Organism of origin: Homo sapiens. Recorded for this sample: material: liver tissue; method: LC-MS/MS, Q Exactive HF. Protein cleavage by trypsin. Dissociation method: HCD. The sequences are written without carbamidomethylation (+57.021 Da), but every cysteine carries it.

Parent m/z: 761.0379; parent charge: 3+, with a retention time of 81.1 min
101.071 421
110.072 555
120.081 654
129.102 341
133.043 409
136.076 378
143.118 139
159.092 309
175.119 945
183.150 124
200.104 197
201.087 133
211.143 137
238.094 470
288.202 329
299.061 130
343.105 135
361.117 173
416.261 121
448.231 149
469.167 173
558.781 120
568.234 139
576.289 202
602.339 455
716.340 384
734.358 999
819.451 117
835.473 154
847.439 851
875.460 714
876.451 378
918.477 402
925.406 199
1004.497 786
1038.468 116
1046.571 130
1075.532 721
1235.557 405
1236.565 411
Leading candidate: (+43.01)-GHPLGATGLAQCAELCWQLR
Match probability: 99%
Competing matches: none close
Modified residues: carbamylation on the N-terminus
Elemental formula: C97H153N31O29S2
Calculated mass: 2280.0892 Da
Mass error: +1.2 ppm
Source protein: Sterol carrier protein 2 (SCP2, P22307)
Species: Homo sapiens
Order not shown by the fragments: G1-H2, P3-L4, G5-A6, T7-G8, L15-C16
Annotated peaks: {"101.07": "Imm-Q", "110.07": "Imm-H", "133.04": "Imm-C(cam)", "159.09": "Imm-W", "175.12": "y_1+", "183.15": "internal PL-CO", "200.10": "internal AQ", "201.09": "internal AE", "211.14": "internal PL", "238.09": "b_2+", "288.20": "y_2+", "343.11": "internal CAE-H2O", "361.12": "internal CAE", "416.26": "y_3+", "448.23": "b_4+", "576.29": "b_6+", "602.34": "y_4+", "716.34": "b_8-H2O+", "734.36": "b_8+", "819.45": "a_9+", "847.44": "b_9+", "875.46": "y_6+", "918.48": "b_10+", "1004.50": "y_7+", "1075.53": "y_8+", "1235.56": "y_9+", "1236.57": "y_9+ iso1"}